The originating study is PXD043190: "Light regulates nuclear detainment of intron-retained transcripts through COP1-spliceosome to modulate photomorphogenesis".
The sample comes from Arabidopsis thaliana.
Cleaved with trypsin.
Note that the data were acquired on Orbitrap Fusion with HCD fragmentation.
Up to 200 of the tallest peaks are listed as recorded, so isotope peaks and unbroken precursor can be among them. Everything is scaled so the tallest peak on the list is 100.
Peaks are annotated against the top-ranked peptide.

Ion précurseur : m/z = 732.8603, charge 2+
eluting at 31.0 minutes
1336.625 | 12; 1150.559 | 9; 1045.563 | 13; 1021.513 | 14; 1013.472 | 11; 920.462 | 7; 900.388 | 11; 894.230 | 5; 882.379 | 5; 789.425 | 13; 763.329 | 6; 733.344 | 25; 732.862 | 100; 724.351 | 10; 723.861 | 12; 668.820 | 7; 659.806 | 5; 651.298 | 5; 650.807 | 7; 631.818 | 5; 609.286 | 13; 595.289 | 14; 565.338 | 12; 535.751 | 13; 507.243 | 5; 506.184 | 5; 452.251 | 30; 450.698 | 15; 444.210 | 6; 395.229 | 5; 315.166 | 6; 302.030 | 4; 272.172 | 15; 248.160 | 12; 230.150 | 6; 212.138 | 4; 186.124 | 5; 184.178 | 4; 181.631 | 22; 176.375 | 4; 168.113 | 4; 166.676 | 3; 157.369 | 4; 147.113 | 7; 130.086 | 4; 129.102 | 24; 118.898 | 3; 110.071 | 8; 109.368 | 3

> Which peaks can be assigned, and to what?
147.11 y1, 248.16 y2, 395.23 y3, 452.25 y4, 565.34 y5, 789.43 y7, 920.46 y8, 1021.51 y9, 1150.56 y10, 1336.63 y12, 668.82 y12^2+, 186.12 b2, 315.17 b3, 444.21 b4, 763.33 b7, 900.39 b8, 450.70 b8^2+, 1013.47 b9, 507.24 b9^2+, 535.75 b10^2+, 609.29 b11^2+, 659.81 b12^2+, 129.10 y1-H2O, 130.09 y1-NH3, 230.15 y2-H2O, 168.11 b2-H2O, 882.38 b8-H2O, 650.81 b12-H2O^2+, 651.30 b12-NH3^2+, 723.86 precursor-H2O^2+, 724.35 precursor-NH3^2+, 732.86 precursor^2+, 110.07 immonium H

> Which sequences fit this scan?
KGEETMSHIGFTK [0.99]

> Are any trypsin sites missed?
1: after K1.

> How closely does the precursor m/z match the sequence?
The error is -1.2 ppm relative to the theoretical m/z of 732.8612.

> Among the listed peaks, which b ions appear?
b2, b3, b4, b7, b8, b9, b10, b11 and b12.